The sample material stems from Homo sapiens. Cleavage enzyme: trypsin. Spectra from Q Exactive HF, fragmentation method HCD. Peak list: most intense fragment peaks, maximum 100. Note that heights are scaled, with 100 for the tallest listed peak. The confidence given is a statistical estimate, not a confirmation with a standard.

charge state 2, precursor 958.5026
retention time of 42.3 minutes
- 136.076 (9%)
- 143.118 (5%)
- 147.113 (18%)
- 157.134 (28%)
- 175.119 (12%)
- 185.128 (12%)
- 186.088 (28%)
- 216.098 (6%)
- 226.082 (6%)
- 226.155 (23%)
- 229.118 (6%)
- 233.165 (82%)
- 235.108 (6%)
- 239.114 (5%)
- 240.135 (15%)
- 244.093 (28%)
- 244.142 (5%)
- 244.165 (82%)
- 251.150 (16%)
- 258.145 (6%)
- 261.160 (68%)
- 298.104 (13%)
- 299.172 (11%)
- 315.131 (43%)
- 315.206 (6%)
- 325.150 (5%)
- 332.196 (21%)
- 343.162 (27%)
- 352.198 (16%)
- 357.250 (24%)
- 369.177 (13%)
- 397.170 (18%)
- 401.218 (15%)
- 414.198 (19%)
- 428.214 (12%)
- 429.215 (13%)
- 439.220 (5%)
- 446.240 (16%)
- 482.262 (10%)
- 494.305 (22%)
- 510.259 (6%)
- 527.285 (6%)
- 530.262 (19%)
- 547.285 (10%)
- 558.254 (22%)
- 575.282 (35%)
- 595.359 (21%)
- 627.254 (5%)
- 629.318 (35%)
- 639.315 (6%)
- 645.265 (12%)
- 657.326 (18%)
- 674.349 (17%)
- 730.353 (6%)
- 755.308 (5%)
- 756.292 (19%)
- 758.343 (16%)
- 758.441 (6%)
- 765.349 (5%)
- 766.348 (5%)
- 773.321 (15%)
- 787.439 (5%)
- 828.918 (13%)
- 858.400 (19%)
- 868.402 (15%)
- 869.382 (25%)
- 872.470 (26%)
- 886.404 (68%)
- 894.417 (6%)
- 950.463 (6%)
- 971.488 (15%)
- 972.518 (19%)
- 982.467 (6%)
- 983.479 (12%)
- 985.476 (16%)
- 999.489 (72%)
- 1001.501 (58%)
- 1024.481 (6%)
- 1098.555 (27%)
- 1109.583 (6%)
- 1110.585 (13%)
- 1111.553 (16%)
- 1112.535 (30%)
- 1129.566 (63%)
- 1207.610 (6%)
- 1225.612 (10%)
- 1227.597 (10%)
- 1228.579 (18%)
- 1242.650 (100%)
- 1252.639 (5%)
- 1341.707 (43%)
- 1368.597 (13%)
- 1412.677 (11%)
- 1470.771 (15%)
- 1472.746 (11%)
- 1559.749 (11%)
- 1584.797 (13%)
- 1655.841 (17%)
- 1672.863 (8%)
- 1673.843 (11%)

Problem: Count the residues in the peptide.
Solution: 16 amino acid residues.

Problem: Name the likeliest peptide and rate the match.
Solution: FLANEVLQENYTHLPK - secure

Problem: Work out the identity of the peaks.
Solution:
136.08 → Imm-Y
147.11 → y(1)
157.13 → internal-LA-28
185.13 → internal-LA
186.09 → internal-AN
216.10 → internal-NE-28
226.08 → internal-NE-18
226.16 → y(2)-18
229.12 → internal-EV
233.17 → a(2)
239.11 → internal-TH
244.09 → internal-NE
244.17 → y(2)
251.15 → internal-HL
261.16 → b(2)
299.17 → internal-LAN
315.13 → internal-ANE
325.15 → internal-NEV-18
332.20 → b(3)
343.16 → internal-NEV
352.20 → internal-THL
357.25 → y(3)
414.20 → internal-ANEV
428.21 → internal-LANE
429.22 → b(4)-17
446.24 → b(4)
494.31 → y(4)
547.29 → a(5)
558.25 → b(5)-17
575.28 → b(5)
595.36 → y(5)
657.33 → b(6)-17
674.35 → b(6)
787.44 → b(7)
872.47 → y(7)
983.48 → y(8)-18
1001.50 → y(8)
1111.55 → y(9)-18
1112.54 → y(9)-17
1129.57 → y(9)
1225.61 → y(10)-17
1242.65 → y(10)
1341.71 → y(11)
1470.77 → y(12)
1559.75 → b(13)
1584.80 → y(13)
1655.84 → y(14)

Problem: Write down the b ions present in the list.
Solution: b2, b3, b4, b5, b6, b7 and b13.